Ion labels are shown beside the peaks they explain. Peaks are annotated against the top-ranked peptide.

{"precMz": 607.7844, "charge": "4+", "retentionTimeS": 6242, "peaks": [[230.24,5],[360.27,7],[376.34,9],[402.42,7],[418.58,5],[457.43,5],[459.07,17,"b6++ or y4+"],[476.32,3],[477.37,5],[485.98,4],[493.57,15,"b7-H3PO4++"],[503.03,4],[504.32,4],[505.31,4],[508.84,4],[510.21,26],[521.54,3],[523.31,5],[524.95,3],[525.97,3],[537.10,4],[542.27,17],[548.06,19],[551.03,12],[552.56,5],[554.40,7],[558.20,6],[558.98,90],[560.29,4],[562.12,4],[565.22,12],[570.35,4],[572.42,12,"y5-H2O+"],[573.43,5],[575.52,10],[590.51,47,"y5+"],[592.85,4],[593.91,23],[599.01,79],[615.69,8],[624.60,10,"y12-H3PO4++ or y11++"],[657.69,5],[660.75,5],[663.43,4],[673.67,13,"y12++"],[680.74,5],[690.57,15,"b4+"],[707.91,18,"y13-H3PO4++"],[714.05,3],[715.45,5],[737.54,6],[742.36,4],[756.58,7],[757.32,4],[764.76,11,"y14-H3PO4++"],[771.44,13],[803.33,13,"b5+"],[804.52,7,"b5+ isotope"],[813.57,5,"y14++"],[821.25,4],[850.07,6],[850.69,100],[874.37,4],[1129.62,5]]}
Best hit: [TMT6plex]-SPFEIIS[Phospho]PPAS[Phospho]PPEMVGQR
Confidence: 99%
Not ruled out: none
PTMs: a TMT 6/10/11-plex tag on the N-terminus, phosphorylation on S7 and phosphorylation on S11; Molecular formula: C99[13C]4H165N24[15N]O36P2S; Precursor mass error: -2.7 ppm; Matched intensity: 23%; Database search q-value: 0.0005

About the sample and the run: Sample organism: Homo sapiens. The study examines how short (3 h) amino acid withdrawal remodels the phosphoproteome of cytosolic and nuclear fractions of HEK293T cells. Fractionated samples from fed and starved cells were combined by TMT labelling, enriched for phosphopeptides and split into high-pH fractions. Recorded for this sample: strain: HEK293T; material: cells; extract: phosphopeptide enrichment (Fe-NTA); fraction: 5. The protease here was trypsin. Fragmentation: CID; instrument: Orbitrap Fusion Lumos. Low-resolution MS/MS; allow 0.5 m/z on fragment masses.